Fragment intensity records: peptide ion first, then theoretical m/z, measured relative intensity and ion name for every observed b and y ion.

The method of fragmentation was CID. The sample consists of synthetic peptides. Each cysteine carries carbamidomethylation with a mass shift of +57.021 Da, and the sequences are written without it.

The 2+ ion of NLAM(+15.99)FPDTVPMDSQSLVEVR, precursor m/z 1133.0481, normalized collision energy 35
403.230 6 y3
446.207 2 b4
502.298 5 y4
593.275 6 b5
702.414 5 y6
805.355 2 b7
830.473 2 y7
836.914 3 y15++
906.403 6 b8
910.448 4 y16++
917.505 10 y8
983.966 3 y17++
1005.471 34 b9
1019.485 4 y18++
1032.532 5 y9
1076.027 3 y19++
1102.524 4 b10
1233.564 4 b11
1260.625 100 y11
1348.591 6 b12
1359.694 7 y12
1460.741 5 y13
1563.682 1 b14
1575.768 1 y14
1650.714 2 b15
1672.821 22 y15
1819.890 4 y16
1862.866 5 b17
1966.925 1 y17
1991.909 2 b18

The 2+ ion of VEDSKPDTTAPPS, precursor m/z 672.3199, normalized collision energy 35
203.103 5 y2
300.155 58 y3
344.145 1 b3
371.193 2 y4
431.177 3 b4
559.272 9 b5
571.272 3 b11++
619.799 2 b12++
771.352 1 b7
785.368 14 y8
872.400 1 b8
913.463 1 y9
973.447 4 b9
1000.495 2 y10
1044.484 100 b10
1115.521 5 y11
1141.537 3 b11

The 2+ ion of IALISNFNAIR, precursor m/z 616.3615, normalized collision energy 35
175.119 1 y1
185.128 5 b2
288.203 7 y2
298.213 26 b3
359.240 6 y3
367.701 5 y6++
411.297 16 b4
467.759 4 y8++
473.283 13 y4
498.329 5 b5
524.301 45 y9++
559.819 12 y10++
620.352 11 y5
734.394 27 y6
759.440 4 b7
821.426 100 y7
873.483 3 b8
934.510 32 y8
944.520 5 b9
1047.595 11 y9
1057.604 8 b10
1118.632 2 y10

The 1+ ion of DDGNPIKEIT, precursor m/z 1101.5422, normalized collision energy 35
490.287 7 y4
612.262 10 b6
700.424 13 y6
740.357 5 b7
869.400 31 b8
871.488 22 y8
982.484 100 b9
986.515 14 y9

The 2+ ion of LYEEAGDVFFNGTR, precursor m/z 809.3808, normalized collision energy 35
276.167 2 y2
277.155 6 b2
333.188 7 y3
406.197 6 b3
447.231 19 y4
535.240 9 b4
542.265 1 y10++
594.299 53 y5
606.277 17 b5
663.298 7 b6
671.307 14 y12++
741.368 100 y6
752.839 6 y13++
778.325 25 b7
840.436 29 y7
877.394 45 b8
955.463 18 y8
1012.485 82 y9
1024.462 27 b9
1083.522 37 y10
1171.531 14 b10
1212.564 23 y11
1285.573 9 b11
1341.607 14 y12
1342.595 7 b12
1443.643 3 b13

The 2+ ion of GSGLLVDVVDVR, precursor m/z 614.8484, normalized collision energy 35
274.187 23 y2
315.166 12 b4
389.214 26 y3
401.227 2 y7++
428.250 31 b5
457.769 1 y8++
488.283 22 y4
514.311 3 y9++
527.319 30 b6
542.822 5 y10++
586.338 1 y11++
587.351 14 y5
642.346 7 b7
702.378 87 y6
741.414 17 b8
801.446 100 y7
840.483 19 b9
914.531 52 y8
955.509 20 b10
1054.578 6 b11

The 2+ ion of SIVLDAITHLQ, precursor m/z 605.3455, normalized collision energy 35
201.123 10 b2
260.160 7 y2
300.192 11 b3
397.219 11 y3
413.276 11 b4
455.753 1 y8++
475.769 23 b9++
498.267 14 y4
505.287 7 y9++
528.303 7 b5
532.311 97 b10++
561.830 10 y10++
611.351 4 y5
682.388 8 y6
712.424 8 b7
797.415 10 y7
813.472 15 b8
910.499 8 y8
950.531 100 b9
1009.568 11 y9
1063.615 61 b10

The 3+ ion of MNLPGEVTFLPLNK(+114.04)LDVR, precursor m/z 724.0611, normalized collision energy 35
246.091 6 b2
274.187 3 y2
359.175 7 b3
534.812 4 y8++
591.354 1 y9++
642.292 6 b6
744.436 2 y5
764.946 2 y12++
857.978 4 y14++
858.479 1 y6
906.504 100 y15++
948.998 3 b16++
963.046 18 y16++
1020.068 5 y17++
1068.616 5 y8
1102.560 1 b10

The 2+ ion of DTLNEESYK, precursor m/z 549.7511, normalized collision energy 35
217.082 18 b2
310.176 10 y2
330.166 6 b3
385.172 1 y6++
397.208 24 y3
441.714 37 y7++
444.209 9 b4
492.238 7 y8++
526.251 33 y4
573.251 10 b5
655.293 46 y5
702.294 7 b6
769.336 100 y6
789.326 5 b7
882.420 76 y7
952.389 7 b8

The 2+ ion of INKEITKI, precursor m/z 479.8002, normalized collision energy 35
228.134 15 b2
243.140 4 b4++
260.197 10 y2
299.682 1 b5++
350.205 2 b6++
356.229 5 b3
361.245 13 y3
366.237 15 y6++
414.253 46 b7++
423.258 100 y7++
474.329 5 y4
485.272 4 b4
598.356 15 b5
603.371 20 y5
699.404 22 b6
731.466 35 y6
827.499 10 b7
845.509 13 y7